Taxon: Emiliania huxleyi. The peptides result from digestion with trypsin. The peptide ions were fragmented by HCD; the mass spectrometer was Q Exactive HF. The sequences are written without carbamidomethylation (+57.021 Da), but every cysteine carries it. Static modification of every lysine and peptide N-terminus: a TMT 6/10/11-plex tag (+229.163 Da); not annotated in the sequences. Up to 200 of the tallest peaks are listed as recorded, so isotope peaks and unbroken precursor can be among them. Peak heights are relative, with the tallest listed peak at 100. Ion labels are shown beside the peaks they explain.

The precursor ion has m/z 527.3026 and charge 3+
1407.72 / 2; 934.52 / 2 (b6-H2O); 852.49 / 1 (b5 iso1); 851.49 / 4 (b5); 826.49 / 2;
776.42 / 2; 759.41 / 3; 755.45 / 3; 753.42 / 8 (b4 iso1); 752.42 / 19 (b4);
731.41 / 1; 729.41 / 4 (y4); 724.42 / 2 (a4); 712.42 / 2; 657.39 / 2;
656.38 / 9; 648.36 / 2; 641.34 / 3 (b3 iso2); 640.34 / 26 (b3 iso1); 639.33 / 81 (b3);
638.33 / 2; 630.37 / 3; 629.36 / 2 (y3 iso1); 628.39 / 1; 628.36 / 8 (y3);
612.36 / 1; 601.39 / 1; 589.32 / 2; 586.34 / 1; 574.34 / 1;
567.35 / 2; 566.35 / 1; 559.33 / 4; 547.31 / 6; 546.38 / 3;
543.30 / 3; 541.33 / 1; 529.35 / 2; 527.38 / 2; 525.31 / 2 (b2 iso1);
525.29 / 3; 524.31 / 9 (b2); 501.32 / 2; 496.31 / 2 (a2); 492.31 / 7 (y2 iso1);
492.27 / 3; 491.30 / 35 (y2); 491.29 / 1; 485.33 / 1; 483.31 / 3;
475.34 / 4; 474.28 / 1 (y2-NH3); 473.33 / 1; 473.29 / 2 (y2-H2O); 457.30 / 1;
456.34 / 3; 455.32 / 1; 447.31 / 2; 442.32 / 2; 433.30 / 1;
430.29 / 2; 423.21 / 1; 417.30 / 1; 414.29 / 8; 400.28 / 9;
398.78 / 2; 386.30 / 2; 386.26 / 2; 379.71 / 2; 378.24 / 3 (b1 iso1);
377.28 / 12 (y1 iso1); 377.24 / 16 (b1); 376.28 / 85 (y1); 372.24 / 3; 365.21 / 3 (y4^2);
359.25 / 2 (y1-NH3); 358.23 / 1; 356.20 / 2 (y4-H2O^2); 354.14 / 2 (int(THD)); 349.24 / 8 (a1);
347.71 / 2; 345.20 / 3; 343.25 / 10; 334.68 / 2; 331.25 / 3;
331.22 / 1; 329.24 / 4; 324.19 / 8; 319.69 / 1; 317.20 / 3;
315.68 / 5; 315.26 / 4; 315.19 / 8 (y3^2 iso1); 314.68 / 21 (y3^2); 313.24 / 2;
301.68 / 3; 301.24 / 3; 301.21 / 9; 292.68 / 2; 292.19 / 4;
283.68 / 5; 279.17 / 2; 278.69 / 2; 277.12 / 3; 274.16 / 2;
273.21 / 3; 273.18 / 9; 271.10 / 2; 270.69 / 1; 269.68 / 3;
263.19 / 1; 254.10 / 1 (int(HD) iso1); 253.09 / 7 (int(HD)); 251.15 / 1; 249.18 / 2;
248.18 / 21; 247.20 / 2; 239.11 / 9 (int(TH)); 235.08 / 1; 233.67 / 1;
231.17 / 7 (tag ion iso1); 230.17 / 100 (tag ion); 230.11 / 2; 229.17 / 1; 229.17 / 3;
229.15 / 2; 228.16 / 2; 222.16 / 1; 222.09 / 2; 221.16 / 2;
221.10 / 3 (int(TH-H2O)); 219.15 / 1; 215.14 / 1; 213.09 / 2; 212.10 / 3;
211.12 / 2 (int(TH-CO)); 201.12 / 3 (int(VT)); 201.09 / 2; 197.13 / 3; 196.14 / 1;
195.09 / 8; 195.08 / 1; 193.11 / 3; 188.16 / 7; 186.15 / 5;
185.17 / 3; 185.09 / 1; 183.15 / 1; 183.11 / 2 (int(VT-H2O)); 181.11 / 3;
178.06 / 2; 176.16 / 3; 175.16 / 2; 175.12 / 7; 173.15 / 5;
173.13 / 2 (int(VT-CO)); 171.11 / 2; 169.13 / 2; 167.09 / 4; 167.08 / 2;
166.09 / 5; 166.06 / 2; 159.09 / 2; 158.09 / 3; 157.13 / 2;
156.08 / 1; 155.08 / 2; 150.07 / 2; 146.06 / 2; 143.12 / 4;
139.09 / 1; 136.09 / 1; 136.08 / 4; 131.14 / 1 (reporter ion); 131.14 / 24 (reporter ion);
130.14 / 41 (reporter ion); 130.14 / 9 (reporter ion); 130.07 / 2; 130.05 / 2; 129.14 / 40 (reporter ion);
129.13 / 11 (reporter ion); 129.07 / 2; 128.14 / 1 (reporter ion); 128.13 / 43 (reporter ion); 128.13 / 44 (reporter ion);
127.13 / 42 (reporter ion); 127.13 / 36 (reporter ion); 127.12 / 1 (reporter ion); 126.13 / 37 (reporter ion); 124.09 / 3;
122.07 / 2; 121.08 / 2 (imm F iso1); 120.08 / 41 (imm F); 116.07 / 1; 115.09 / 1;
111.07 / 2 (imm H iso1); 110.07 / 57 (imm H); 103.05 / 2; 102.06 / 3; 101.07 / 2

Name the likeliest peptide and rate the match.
{"FFDLVTHDK": "firm"}

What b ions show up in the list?
b1, b2, b3, b4 and b5.